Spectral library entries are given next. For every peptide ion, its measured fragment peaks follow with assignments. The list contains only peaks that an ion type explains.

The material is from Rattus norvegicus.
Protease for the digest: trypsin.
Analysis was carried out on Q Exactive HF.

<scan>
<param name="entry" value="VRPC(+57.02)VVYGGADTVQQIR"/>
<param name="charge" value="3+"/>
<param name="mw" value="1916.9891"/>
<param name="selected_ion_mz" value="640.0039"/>
<mz>136.076 158.092 175.119 186.087 217.082 221.092 239.150 256.177 258.092 278.114 288.203 301.114 357.160 416.262 456.230 513.260 526.310 527.293 544.320 584.334 612.329 643.389 683.402 711.397 744.437 841.450 846.466 859.464 874.461 903.488 930.502 931.483 960.511 969.511 987.522 988.506 1026.532 1031.546 1044.544 1059.541 1174.567 1189.592 1207.608 1257.604 1275.618</mz>
<intensity>837 59 318 51 60 78 191 121 75 116 115 55 78 224 45 344 75 110 735 577 748 463 615 999 599 139 267 639 291 82 84 214 112 63 166 424 153 194 679 103 236 82 387 124 64</intensity>
<ion>"imm(Y)" "y1-NH3" "y1" "internal GGA" "internal DT" "internal YG" "b2-NH3" "b2" "internal PC(+57.02)" "internal YGG" "y2" "internal GGAD" "internal PC(+57.02)V" "y3" "internal PC(+57.02)VV" "b4" "y4-H2O" "y4-NH3" "y4" "a5" "b5" "y5" "a6" "b6" "y6" "y7-H2O" "a7" "y7" "b7" "a8" "y8" "b8" "a9" "y9-H2O" "y9" "b9" "y10-H2O" "a10" "y10" "b10" "b11" "y11-H2O" "y11" "b12-H2O" "b12"</ion>
</scan>
Confidence in the match: near certain

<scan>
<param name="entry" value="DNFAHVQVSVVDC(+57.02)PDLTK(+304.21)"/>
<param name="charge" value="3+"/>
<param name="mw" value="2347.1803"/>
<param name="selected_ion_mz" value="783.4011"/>
<mz>110.071 120.081 169.097 185.092 187.108 213.087 276.065 305.214 326.171 373.118 439.271 451.320 552.368 557.247 585.242 656.315 665.452 684.310 780.479 812.368 859.522 877.531 911.437 980.458 998.469 1079.526 1097.537 1134.587 1152.589 1196.604 1311.633 1471.661</mz>
<intensity>214 147 65 87 72 348 110 145 92 120 156 999 894 102 366 74 336 394 289 444 103 606 432 539 328 388 191 70 74 127 188 65</intensity>
<ion>"imm(H)" "imm(F)" "internal VS-H2O" "internal PD-CO" "internal VS" "internal PD" "internal DC(+57.02)" "whole tag" "internal PDL" "internal DC(+57.02)P" "y5^2+" "y1" "y2" "a5" "b5" "b12^2+" "y3" "b6" "y4" "b7" "y5-H2O" "y5" "b8" "b9-H2O" "b9" "b10-H2O" "b10" "y7-H2O" "y7" "b11" "b12" "b13"</ion>
</scan>
Confidence in the match: near certain